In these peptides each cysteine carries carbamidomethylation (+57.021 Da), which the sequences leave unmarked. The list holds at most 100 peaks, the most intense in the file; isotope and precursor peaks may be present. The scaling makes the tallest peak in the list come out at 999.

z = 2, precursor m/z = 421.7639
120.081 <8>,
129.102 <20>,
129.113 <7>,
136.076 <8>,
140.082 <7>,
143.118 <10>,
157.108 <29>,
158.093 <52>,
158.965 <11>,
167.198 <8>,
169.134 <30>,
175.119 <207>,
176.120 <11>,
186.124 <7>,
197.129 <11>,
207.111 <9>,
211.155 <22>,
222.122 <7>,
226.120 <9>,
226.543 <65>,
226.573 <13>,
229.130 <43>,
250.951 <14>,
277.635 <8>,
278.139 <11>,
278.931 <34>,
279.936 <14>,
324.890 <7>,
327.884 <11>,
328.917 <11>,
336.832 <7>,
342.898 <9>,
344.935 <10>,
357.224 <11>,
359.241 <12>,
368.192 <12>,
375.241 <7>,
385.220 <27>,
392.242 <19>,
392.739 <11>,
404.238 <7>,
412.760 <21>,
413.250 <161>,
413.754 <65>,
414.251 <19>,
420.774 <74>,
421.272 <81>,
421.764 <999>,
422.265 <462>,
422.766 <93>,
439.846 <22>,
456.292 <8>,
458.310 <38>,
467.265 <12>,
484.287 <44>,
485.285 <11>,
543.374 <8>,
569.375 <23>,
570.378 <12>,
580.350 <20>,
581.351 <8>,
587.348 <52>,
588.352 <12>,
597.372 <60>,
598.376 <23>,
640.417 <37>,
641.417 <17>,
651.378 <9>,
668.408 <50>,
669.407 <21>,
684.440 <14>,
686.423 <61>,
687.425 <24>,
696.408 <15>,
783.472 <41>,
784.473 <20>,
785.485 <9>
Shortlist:
  RVEVLAR, firm
Modified residues: none; Molecular formula: C36H67N13O10; Monoisotopic mass: 841.5134 Da; Mass error: -0.2 ppm; Matched intensity: 79%; Bond coverage: 6 of 6; Stretches of unproven order: none
Labelled peaks: 175.119: y1+; 359.241: y3+; 458.310: y4+; 587.348: y5+; 686.423: y6+; 385.220: b3+; 484.287: b4+; 597.372: b5+; 668.408: b6+; 157.108: y1-H2O+; 158.093: y1-NH3+; 229.130: y2-NH3+; 368.192: b3-NH3+; 467.265: b4-NH3+; 580.350: b5-NH3+; 651.378: b6-NH3+; 129.113: a1+; 357.224: a3+; 456.292: a4+; 569.375: a5+; 640.417: a6+; 412.760: parent-H2O++; 413.250: parent-NH3++; 421.764: parent++; 176.120: y1+ M+1; 413.754: parent-NH3++ M+1; 422.265: parent++ M+1; 422.766: parent++ M+2; 485.285: b4+ M+1; 570.378: a5+ M+1; 581.351: b5-NH3+ M+1; 588.352: y5+ M+1; 598.376: b5+ M+1; 641.417: a6+ M+1; 669.407: b6+ M+1; 687.425: y6+ M+1

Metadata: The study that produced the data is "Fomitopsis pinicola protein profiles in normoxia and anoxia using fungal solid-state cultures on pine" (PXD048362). The origin of the sample is Fomitopsis pinicola. Protease for the digest: trypsin. Which instrument? Orbitrap Exploris 480.